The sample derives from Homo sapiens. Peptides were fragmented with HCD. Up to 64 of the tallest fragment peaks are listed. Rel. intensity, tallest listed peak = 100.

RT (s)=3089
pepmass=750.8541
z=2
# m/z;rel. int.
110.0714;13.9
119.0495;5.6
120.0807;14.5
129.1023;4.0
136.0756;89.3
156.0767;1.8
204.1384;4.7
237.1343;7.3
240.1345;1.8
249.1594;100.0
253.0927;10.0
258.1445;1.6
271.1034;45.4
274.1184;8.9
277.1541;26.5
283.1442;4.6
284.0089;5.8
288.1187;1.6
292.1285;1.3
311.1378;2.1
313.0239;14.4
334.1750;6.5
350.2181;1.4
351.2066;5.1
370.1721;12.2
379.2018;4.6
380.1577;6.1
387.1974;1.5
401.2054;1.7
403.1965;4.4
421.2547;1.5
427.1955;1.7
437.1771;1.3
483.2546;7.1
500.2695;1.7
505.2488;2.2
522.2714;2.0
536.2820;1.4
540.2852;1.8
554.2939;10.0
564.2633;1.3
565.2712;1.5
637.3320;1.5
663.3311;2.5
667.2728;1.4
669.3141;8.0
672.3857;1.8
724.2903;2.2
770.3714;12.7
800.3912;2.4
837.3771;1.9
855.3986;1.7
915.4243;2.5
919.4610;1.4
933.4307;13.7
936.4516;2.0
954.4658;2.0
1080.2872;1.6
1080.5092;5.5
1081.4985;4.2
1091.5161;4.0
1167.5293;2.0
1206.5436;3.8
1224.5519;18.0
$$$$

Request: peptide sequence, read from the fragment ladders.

Precursor: m/z 750.8541; charge: 2+; neutral mass: 1499.694 Da.

y series, C-terminal residue first, counted from water plus a proton (19.018):
y2 271.1034: +252.0856 = a gap, perhaps D + H
y3 370.1721: +99.0687 = V
y4 483.2546: +113.0825 = L/I
y5 554.2939: +71.0393 = A
y6 669.3141: +115.0202 = D
y7 770.3714: +101.0573 = T
y8 933.4307: +163.0593 = Y
y9 1080.5092: +147.0785 = F
y10 1167.5293: +87.0201 = S
y11 1224.5519: +57.0226 = G
Last y -> MH+ (whole peptide): 276.15 = a gap, perhaps L/I + Y

b series, read from the N-terminus, beginning at a proton (1.007):
b2 277.1541: +276.1468 = a gap, perhaps L/I + Y
b3 334.1750: +57.0209 = G

These singly charged ions give only part of the sequence: (276.1468 Da)GSFYTDALV(252.0856 Da). L = Leu or Ile.

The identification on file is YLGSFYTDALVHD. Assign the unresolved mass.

276.1468: YL, 276.147 by calculation
252.0856: HD, 252.086 by calculation
The whole peptide comes to 1499.693 Da, against 1499.694 measured.

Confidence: 99%
Fragment ions: 271.10 y2, 370.17 y3, 483.25 y4, 554.29 y5, 669.31 y6, 770.37 y7, 933.43 y8, 1080.51 y9, 1167.53 y10, 1224.55 y11, 277.15 b2, 334.18 b3, 253.09 y2-H2O, 536.28 y5-H2O, 915.42 y8-H2O, 1206.54 y11-H2O, 403.20 b4-H2O, 249.16 a2, 237.13 internal VH, 240.13 internal LGS-H2O, 258.14 internal LGS, 274.12 internal GSF-H2O, 283.14 internal FY-CO, 288.12 internal TDA, 292.13 internal GSF, 311.14 internal FY, 350.22 internal LVH, 401.21 internal TDAL, 421.25 internal ALVH, 110.07 immonium H, 120.08 immonium F, 136.08 immonium Y